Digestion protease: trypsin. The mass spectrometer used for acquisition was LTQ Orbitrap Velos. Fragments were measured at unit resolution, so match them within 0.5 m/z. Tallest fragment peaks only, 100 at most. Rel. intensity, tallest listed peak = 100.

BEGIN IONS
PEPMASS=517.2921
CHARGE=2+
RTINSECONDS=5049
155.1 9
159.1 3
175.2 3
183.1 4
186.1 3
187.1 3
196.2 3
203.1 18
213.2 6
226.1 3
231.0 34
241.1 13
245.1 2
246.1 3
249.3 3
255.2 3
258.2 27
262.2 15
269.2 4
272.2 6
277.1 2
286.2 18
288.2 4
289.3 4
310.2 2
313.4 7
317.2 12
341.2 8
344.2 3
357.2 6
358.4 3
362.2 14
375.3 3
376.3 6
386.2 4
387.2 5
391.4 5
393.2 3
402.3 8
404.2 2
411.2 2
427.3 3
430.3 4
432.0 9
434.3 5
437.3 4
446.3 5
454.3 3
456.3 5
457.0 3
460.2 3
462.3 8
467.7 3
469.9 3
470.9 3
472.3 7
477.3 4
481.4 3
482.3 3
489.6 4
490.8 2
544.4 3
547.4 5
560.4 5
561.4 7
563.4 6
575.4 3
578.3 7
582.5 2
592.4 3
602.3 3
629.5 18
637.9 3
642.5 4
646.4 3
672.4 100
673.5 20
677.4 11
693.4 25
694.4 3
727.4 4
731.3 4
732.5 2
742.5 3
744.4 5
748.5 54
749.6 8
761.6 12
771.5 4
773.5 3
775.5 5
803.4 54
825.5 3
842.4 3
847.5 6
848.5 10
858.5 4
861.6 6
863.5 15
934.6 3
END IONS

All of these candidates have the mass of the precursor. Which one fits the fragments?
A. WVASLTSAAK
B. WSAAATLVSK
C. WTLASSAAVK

A, which is WVASLTSAAK.

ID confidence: 0.98
Annotation:
- a2, 258.2
- b2, 286.2
- y3, 289.3
- b3, 357.2
- y4, 376.3
- y5, 477.3
- y7, 677.4
- b7-H2O, 727.4
- y8, 748.5
- y8 isotope, 749.6
- y9, 847.5